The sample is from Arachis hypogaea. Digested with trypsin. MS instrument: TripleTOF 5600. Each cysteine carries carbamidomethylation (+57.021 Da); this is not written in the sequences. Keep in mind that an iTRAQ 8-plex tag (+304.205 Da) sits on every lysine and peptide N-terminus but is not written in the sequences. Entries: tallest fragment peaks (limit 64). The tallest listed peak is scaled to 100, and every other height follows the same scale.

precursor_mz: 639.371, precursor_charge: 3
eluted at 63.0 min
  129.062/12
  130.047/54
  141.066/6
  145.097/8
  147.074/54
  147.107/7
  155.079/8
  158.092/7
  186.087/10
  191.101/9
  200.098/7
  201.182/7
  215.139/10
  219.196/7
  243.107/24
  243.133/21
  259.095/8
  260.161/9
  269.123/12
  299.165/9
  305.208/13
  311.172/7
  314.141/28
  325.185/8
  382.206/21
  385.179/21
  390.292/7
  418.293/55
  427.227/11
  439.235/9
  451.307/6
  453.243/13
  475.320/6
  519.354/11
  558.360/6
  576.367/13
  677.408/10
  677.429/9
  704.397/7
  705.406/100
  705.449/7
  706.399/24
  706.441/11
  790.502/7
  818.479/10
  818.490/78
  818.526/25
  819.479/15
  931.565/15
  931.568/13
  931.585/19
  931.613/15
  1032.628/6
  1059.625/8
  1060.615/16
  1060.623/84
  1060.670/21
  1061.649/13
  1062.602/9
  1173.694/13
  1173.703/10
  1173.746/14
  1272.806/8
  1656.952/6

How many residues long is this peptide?
It contains 16 residues.

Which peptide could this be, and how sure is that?
ITGEILEIVAGANALQ
Match probability: 0.99

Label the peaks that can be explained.
147.074 (y1), 158.092 (int(AN-CO)), 186.087 (int(AN)), 243.107 (int(GAN)), 243.133 (y2-NH3), 260.161 (y2), 418.293 (b1), 427.227 (y4-H2O), 519.354 (b2), 558.360 (b3-H2O), 576.367 (b3), 705.406 (b4), 790.502 (a5), 818.490 (b5), 931.585 (b6), 1032.628 (a7), 1060.623 (b7), 1173.703 (b8), 1656.952 (b14)